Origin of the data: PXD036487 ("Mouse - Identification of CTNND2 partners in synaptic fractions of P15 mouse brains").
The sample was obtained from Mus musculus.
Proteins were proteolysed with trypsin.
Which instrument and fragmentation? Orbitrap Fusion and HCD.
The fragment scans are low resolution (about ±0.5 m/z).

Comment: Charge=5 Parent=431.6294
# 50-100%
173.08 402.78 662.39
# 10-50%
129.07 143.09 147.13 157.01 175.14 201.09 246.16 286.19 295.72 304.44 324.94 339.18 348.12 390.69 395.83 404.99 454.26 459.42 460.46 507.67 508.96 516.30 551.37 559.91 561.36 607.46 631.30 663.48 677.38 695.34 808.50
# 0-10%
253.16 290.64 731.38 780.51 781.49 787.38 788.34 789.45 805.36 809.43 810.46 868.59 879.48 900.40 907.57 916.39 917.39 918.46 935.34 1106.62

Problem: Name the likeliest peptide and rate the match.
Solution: QRHSVSIVESNLGVGRMER (secure)

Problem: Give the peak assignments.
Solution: 175.14 (y1+), 324.94 (y5++), 402.78 (y7++), 459.42 (y8++), 559.91 (y10++), 143.09 (b2++), 695.34 (b6+), 348.12 (b6++), 808.50 (b7+), 404.99 (b7++), 907.57 (b8+), 454.26 (b8++), 286.19 (y2-H2O+), 631.30 (y5-NH3+), 787.38 (y7-NH3+), 677.38 (b6-H2O+), 780.51 (a7+), 879.48 (a8+), 516.30 (y9++ or y14+++), 788.34 (y7-NH3+ iso1), 809.43 (b7+ iso1)

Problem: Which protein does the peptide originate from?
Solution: Rap guanine nucleotide exchange factor 2 (Rapgef2, Q8CHG7), residues 1172 to 1190.

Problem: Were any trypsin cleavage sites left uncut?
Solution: 2, located after R2 and R16.